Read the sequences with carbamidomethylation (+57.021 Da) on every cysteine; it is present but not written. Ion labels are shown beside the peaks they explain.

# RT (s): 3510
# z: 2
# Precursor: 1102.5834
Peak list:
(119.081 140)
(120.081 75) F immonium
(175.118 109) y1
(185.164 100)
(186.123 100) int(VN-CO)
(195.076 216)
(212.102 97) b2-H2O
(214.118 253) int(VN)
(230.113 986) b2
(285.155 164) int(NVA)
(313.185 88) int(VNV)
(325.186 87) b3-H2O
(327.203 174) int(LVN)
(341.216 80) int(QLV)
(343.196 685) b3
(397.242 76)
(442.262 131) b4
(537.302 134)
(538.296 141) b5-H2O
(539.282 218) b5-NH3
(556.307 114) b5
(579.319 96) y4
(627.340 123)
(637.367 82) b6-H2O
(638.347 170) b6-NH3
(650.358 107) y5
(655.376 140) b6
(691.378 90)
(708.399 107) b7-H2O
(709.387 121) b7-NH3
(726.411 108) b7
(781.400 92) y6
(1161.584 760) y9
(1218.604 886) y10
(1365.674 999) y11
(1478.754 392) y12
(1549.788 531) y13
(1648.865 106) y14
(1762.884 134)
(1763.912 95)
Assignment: TQLVNVAIFGPPWMAFKER
Assignment confidence: 0.99
Modified residues: none | Elemental formula: C104H158N26O25S | Intensity explained: 88% | From protein: Cell surface glycoprotein MUC18 (MCAM, P43121) | Residues: 420-438

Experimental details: The sample was prepared from Homo sapiens. Digestion enzyme: trypsin. The fragments were produced by HCD.